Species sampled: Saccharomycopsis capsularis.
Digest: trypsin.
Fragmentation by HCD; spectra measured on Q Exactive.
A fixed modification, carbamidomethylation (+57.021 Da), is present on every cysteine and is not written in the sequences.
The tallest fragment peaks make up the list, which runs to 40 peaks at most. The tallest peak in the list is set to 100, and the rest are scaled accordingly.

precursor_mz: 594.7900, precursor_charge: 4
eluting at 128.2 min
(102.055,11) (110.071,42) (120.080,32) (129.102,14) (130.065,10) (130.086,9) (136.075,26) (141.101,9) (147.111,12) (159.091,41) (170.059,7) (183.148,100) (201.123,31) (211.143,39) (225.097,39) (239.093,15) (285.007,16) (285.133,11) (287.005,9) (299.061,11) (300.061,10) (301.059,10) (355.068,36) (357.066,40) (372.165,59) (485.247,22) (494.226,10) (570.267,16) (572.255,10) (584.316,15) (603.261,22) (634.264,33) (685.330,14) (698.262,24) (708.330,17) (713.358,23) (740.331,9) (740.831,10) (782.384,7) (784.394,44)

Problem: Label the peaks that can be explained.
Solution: immonium E at 102.06 | immonium H at 110.07 | immonium F at 120.08 | y1-H2O at 129.10 | y1-NH3 at 130.09 | y1 at 147.11 | immonium W at 159.09 | LP-CO internal at 183.15 | LP internal at 211.14 | b2 at 225.10 | HF internal at 285.13 | b3 at 372.17 | b4 at 485.25 | WTFH internal at 572.26 | b5 at 584.32 | y5-CH4SO at 634.26 | y5 at 698.26 | y11-CH4SO^2+ at 708.33 | b6 at 713.36 | y11^2+ at 740.33 | y11^2+ M+1 at 740.83 | b7 at 784.39

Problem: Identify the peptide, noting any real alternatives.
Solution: SHFIVEALPIWTFHPM[+15.9949]CM[+15.9949]K
Match confidence: almost certain, 99%

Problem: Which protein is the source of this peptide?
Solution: Methylsterol monooxygenase (DASC09_033290, A0AAV5QMX2, Saccharomycopsis crataegensis), residues 122 to 140.

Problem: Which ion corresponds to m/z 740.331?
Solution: That peak, m/z 740.331, is y11^2+: the last 11 residues (PIWTFHPMCMK), charge 2+.

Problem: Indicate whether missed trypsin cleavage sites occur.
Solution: It has none.